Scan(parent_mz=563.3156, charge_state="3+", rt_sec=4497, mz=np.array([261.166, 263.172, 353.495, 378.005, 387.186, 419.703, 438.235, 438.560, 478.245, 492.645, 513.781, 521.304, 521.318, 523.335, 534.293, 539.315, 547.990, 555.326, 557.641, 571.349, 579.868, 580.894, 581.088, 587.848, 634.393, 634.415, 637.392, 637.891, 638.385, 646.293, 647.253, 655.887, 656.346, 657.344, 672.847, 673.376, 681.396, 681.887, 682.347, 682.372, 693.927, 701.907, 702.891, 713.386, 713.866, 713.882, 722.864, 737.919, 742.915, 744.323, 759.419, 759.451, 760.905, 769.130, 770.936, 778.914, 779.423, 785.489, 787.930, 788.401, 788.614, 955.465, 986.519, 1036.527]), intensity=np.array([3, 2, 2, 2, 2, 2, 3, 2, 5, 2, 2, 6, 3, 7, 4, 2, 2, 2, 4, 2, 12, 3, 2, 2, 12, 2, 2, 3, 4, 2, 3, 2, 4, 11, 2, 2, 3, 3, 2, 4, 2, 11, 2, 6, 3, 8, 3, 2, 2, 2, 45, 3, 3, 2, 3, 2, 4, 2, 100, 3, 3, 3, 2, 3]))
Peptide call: IGDEDIGRVVIGLFGK (secure, 99%)
Molecular formula: C76H126N20O23; Monoisotopic mass: 1686.9305 Da; Explained intensity: 62%; Backbone bonds with an ion: 10 of 15; From protein: Peptidyl-prolyl cis-trans isomerase B (PPIB, P80311); Location: 52-67; Protein's organism: Bos taurus; Neutral mass: 1686.925 Da; Order taken from the database: G7-V9, G12-F14, G15-K16
What each peak is: 521.304 is y5 | 634.393 is y6 | 523.335 is y10++ | 579.868 is y11++ | 637.392 is y12++ | 701.907 is y13++ | 759.419 is y14++ | 787.930 is y15++ | 478.245 is b9++ | 742.915 is b14++ | 571.349 is y11-NH3++ | 778.914 is y15-H2O++ | 779.423 is y15-NH3++ | 419.703 is b8-H2O++ | 1036.527 is b10-H2O | 557.641 is precursor-NH3+++

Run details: Derived from Bos taurus. Sample details: material: feces; setting: rewilded free-ranging herd, forest and coastal foraging; extract: microbial cell protein, in-gel tryptic digest. Peptides were produced with trypsin as the protease. The data come from timsTOF Pro.